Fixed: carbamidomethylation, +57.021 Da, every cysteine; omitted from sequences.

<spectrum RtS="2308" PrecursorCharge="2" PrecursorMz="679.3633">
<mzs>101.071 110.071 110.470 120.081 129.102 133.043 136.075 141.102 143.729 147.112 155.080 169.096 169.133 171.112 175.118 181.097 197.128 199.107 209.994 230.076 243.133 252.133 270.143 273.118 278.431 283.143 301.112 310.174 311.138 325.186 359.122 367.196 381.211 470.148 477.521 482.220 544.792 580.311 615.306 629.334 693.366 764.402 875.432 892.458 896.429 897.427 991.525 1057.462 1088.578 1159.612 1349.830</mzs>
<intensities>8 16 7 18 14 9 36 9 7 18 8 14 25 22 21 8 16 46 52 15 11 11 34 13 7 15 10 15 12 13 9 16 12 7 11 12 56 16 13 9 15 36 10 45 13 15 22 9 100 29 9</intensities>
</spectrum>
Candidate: TPAPVQANSGLFR
Chance of being right: 99%
Modifications: none
Monoisotopic mass: 1356.7150 Da
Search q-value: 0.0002
Precursor neutral mass: 1356.712 Da
Order not fixed by the main ion series: T1-P2, N8-F12
Matched peaks:
ion	m/z
y10	1088.578
y10^2	544.792
b2	199.107
y8	892.458
y7	764.402
b3	270.143
y11	1159.612
internal-PV-CO	169.133
y9	991.525
a2	171.112
y1	175.118
imm F	120.081
b4	367.196
internal-PV	197.128
y11^2	580.311
y6	693.366
internal-PA	169.096
internal-ANS	273.118
internal-PVQ	325.186
b3-H2O	252.133
y8-NH3	875.432
internal-PA-CO	141.102
b2-H2O	181.097
imm Q	101.071

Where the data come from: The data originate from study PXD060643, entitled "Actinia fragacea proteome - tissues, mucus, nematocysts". Organism(s): Actinia fragacea. Sample conditions: extract: SDT buffer protein extract, trypsin digest. Enzyme: trypsin. Measured on Q Exactive HF.